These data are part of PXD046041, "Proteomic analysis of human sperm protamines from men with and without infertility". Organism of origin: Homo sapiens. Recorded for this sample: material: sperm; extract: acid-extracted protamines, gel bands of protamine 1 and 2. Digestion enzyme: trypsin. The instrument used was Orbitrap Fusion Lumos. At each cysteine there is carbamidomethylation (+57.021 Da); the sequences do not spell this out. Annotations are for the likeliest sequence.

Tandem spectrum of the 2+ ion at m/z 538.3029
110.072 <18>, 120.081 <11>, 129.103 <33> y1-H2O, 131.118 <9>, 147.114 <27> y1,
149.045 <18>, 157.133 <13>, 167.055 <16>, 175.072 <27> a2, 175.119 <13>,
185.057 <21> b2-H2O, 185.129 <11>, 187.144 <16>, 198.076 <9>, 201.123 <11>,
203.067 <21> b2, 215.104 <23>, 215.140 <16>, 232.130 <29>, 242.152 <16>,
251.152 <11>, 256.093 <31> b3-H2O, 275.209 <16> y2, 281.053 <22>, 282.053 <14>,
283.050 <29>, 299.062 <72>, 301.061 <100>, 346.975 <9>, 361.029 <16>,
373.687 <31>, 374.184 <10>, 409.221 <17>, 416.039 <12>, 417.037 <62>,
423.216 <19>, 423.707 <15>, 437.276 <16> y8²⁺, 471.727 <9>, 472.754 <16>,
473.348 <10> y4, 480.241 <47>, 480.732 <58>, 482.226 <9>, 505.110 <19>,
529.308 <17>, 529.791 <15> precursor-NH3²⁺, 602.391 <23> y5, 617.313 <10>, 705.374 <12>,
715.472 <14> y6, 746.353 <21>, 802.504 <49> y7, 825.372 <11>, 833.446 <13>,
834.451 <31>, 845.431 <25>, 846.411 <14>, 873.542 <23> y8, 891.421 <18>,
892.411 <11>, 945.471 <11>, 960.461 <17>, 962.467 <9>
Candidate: DSASLEVVKK (prob. 0.99)
Molecular formula: C46H82N12O17
Mass error: -0.8 ppm
Matched intensity: 24%
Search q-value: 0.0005
Source protein: Protein chibby homolog 2 (CBY2, Q8NA61)
Residues: 222-231
Species: Homo sapiens
Observed mass: 1074.591 Da
Residues the ladder does not order: D1-S2